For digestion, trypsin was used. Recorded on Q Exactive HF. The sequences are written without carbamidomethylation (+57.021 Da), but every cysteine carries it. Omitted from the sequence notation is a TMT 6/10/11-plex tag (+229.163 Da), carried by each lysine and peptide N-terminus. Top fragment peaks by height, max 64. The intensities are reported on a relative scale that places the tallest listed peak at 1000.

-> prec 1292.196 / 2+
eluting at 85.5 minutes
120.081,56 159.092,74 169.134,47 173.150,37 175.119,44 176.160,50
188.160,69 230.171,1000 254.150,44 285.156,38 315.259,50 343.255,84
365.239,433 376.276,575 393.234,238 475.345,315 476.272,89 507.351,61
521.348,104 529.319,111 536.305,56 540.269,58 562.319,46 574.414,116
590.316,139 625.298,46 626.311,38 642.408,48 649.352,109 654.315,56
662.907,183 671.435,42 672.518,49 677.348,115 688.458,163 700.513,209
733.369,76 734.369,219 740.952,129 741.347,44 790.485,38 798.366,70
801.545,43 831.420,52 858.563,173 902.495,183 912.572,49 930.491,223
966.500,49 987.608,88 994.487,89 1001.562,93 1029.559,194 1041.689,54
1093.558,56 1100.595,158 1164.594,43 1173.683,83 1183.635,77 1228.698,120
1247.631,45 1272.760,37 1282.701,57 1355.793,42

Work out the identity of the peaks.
{"376.276": "y1", "475.345": "y2", "574.414": "y3", "688.458": "y4", "801.545": "y5", "858.563": "y6", "987.608": "y7", "1173.683": "y8", "1272.760": "y9", "393.234": "b1", "540.269": "b2", "654.315": "b3", "741.347": "b4", "798.366": "b5", "994.487": "b7", "1093.558": "b8", "1164.594": "b9", "671.435": "y4-17", "1355.793": "y10-64", "476.272": "b2-64", "590.316": "b3-64", "677.348": "b4-64", "734.369": "b5-64", "831.420": "b6-64", "930.491": "b7-64", "1029.559": "b8-64", "1100.595": "b9-64", "1247.631": "b10-64", "365.239": "a1", "966.500": "a7", "254.150": "internal GPV", "285.156": "internal GLN", "159.092": "imm W", "230.171": "whole tag"}

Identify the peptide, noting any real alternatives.
* YM(+15.99)NSGPVVAM(+15.99)VWEGLNVVK (very high, 99%)

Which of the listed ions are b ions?
b1, b2, b3, b4, b5, b7, b8 and b9.

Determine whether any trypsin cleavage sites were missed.
No, none.

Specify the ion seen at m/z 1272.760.
m/z 1272.760 corresponds to y9, i.e. the last 9 residues (VWEGLNVVK), charge 1+.